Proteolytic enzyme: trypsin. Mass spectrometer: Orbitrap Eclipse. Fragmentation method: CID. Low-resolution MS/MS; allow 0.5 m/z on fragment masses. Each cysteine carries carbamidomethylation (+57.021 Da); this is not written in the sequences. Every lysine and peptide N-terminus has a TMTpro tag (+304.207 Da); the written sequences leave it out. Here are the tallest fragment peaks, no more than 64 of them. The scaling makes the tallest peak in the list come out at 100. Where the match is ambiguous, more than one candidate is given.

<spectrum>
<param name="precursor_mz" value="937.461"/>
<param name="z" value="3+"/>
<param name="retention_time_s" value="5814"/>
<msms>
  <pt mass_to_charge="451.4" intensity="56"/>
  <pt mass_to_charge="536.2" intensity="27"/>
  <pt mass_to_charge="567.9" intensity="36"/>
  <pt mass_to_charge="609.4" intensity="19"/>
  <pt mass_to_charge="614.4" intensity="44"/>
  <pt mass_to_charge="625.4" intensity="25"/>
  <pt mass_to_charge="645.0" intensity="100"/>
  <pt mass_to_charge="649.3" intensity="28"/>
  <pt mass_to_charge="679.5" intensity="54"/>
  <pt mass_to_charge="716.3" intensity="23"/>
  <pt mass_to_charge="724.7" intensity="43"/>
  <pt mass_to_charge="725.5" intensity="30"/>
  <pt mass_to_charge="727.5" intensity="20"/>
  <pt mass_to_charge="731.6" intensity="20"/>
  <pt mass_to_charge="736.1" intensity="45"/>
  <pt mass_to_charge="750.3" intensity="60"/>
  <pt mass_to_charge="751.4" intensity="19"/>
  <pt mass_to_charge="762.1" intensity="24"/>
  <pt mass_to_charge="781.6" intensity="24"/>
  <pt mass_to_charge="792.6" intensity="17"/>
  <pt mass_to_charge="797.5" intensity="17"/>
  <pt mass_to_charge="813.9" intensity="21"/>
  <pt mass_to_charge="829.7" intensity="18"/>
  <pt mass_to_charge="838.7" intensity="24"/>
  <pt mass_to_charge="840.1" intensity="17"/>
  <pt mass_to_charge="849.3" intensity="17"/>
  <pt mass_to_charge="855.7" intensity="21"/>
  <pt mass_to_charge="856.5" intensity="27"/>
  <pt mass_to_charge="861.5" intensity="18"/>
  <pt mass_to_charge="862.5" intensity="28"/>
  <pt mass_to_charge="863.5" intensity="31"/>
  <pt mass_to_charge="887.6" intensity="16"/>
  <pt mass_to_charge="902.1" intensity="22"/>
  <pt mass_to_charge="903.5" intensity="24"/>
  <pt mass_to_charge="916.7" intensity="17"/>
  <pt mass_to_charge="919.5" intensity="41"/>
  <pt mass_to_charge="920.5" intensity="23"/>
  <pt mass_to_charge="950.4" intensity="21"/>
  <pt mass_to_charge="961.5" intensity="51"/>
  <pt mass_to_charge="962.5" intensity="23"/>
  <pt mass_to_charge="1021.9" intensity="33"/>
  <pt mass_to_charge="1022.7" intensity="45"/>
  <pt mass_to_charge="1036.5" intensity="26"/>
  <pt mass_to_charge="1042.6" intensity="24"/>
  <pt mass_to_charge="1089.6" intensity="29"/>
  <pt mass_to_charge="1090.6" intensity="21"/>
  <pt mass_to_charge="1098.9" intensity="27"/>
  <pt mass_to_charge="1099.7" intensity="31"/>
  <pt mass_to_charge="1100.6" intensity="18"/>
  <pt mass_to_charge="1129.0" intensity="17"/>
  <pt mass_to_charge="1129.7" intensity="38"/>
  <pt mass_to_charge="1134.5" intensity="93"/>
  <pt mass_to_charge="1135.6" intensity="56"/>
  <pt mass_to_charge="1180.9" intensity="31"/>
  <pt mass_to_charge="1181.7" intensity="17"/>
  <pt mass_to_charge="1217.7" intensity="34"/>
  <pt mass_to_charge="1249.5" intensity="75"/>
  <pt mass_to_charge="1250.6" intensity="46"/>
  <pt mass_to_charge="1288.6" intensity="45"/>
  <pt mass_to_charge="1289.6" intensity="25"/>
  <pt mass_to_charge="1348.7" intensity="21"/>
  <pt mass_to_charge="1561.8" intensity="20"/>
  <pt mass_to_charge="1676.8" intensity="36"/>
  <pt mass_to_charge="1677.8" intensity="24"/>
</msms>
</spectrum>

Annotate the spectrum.
m/z 536.2: y4
m/z 649.3: y5 +L
m/z 750.3: y6 +T
m/z 863.5: y7 +L
m/z 950.4: y8 +S
m/z 1134.5: y10 +PS
m/z 567.9: y10(2+)
m/z 1249.5: y11 +D
m/z 625.4: y11(2+)
m/z 762.1: y13(2+) +CL
m/z 797.5: y14(2+) +A
m/z 861.5: y15(2+) +Q
m/z 862.5: b4
m/z 961.5: b5 +V
m/z 1089.6: b6 +Q
m/z 1217.7: b7 +Q
m/z 609.4: b7(2+)
m/z 1288.6: b8 +A
m/z 645.0: b8(2+)
m/z 1561.8: b10 +CL
m/z 781.6: b10(2+)
m/z 1676.8: b11 +D
m/z 887.6: b12(2+) +P
m/z 751.4: y6 M+1
m/z 962.5: b5 M+1
m/z 1090.6: b6 M+1
m/z 1135.6: y10 M+1
m/z 1250.6: y11 M+1
m/z 1289.6: b8 M+1
m/z 1677.8: b11 M+1

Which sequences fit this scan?
WLEEVQQACLDPSSLTLDDMR
Estimated confidence: almost certain
Could also be: none in contention

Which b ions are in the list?
b4, b5, b6, b7, b8, b10, b11 and b12.